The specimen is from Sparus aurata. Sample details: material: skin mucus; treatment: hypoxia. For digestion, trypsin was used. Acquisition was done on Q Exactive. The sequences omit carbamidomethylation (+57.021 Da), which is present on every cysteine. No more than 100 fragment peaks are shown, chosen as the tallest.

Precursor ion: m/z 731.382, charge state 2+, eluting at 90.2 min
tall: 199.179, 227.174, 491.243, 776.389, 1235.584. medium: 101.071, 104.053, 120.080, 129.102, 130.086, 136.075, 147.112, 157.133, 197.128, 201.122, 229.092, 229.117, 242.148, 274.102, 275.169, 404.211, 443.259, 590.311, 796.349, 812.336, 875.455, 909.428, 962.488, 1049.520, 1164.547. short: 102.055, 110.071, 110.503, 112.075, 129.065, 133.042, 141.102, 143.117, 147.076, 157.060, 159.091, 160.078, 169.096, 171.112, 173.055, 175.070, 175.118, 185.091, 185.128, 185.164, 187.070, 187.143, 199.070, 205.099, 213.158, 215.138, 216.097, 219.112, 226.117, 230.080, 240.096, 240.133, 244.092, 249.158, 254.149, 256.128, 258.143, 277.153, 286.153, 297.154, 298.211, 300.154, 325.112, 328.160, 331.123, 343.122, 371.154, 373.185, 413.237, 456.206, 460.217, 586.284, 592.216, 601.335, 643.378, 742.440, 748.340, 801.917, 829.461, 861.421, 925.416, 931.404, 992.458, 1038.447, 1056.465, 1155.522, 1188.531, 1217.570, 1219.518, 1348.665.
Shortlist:
* LLADSSVWVSEGAK	99%
Mods: none
Bonds covered: 12 of 13
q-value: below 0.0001
Source protein: Uncharacterized LOC115588455 (LOC115588455, A0A671TVD5)
Position in protein: 708-721
Species: Sparus aurata
Neutral mass: 1460.749 Da
Order not shown by the fragments: G12-A13
Marked peaks:
101.07  internal-GA-CO
102.06  Imm-E
129.07  internal-GA
129.10  y1-H2O
130.09  y1-NH3
147.08  internal-SS-CO
147.11  y1
157.06  internal-SS-H2O
157.13  internal-LA-CO
159.09  Imm-W
175.07  internal-SS
185.13  internal-LA
187.07  internal-AD
199.18  a2
201.12  y2-NH3
227.17  b2
258.14  y3-NH3
274.10  internal-ADS
275.17  y3
286.15  internal-VW
298.21  b3
300.15  internal-LAD
373.19  internal-SVW
404.21  y4
413.24  b4
460.22  internal-SSVW
491.24  y5
590.31  y6
776.39  y7
875.46  y8
962.49  y9
1049.52  y10
1164.55  y11
1217.57  y12-H2O
1235.58  y12
1348.67  y13